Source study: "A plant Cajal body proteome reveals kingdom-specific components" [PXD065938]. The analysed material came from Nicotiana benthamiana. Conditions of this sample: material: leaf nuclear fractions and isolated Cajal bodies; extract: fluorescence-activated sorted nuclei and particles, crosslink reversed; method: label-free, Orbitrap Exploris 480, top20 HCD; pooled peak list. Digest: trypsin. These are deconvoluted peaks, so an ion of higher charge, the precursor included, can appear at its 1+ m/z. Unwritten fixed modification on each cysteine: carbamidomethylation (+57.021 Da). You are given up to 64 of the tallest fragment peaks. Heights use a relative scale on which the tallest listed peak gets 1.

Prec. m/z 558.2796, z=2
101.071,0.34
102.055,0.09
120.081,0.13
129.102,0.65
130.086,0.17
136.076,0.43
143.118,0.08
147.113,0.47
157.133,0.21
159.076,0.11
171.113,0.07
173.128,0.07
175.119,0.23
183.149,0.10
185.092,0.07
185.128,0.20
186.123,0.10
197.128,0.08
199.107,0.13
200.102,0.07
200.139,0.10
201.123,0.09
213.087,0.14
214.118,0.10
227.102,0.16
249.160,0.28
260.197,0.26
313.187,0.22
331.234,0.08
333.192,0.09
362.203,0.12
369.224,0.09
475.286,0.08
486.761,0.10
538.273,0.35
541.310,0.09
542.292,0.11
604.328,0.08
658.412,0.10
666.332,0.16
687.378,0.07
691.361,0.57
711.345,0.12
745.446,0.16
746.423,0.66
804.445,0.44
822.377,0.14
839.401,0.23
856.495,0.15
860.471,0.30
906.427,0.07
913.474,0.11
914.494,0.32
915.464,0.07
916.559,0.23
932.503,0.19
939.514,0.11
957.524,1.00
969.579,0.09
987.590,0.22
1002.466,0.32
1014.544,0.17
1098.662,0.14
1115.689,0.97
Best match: IYQNTYWK
Assignment confidence: 0.99
Formula: C54H74N12O14
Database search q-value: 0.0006
Precursor neutral mass: 1114.545 Da
Identified fragments: 129.10 [y1-H2O] | 147.11 [y1] | 136.08 [imm(Y)] | 101.07 [imm(Q)] | 1002.47 [y7] | 249.16 [a2] | 839.40 [y6] | 130.09 [y1-NH3] | 822.38 [y6-NH3] | 711.35 [y5] | 333.19 [y2]